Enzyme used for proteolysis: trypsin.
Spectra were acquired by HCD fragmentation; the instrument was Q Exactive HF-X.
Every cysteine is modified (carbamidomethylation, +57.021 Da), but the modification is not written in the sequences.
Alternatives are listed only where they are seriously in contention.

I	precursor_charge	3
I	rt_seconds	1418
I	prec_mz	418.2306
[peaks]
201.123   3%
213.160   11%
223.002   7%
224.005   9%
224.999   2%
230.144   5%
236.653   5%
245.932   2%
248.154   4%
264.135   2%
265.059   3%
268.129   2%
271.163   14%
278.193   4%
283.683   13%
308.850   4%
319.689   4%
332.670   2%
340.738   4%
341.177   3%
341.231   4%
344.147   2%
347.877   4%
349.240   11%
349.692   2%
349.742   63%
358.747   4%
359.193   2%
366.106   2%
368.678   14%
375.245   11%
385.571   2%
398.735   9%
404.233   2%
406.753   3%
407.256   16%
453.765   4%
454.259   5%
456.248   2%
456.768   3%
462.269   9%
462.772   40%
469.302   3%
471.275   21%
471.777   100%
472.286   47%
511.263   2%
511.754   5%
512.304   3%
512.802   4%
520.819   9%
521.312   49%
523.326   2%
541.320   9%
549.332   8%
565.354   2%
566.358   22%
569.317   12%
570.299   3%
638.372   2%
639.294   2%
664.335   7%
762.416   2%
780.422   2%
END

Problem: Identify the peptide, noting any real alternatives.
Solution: LVEDK[+4.0251]PGS[+79.9663]R[+6.0201]R[+6.0201]
Reliability: confident

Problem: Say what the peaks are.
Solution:
- b2, 213.160
- int DK[+4.0251], 248.154
- y5-H3PO4^2, 283.683
- y5^2, 332.670
- int VED, 344.147
- y6-H3PO4^2, 349.742
- p-H3PO4^3, 385.571
- y6^2, 398.735
- y7-H3PO4^2, 407.256
- y7^2, 456.248
- y4-H3PO4, 469.302
- y8-H3PO4^2, 471.777
- y8-H2O^2, 511.754
- y9-H3PO4^2, 521.312
- y5-H3PO4, 566.358
- y9^2, 570.299
- y5, 664.335

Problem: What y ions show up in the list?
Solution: y5, y6, y7 and y9.

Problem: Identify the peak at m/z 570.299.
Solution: m/z 570.299, ion y9^2, the last 9 residues (VEDKPGSRR), charge 2+.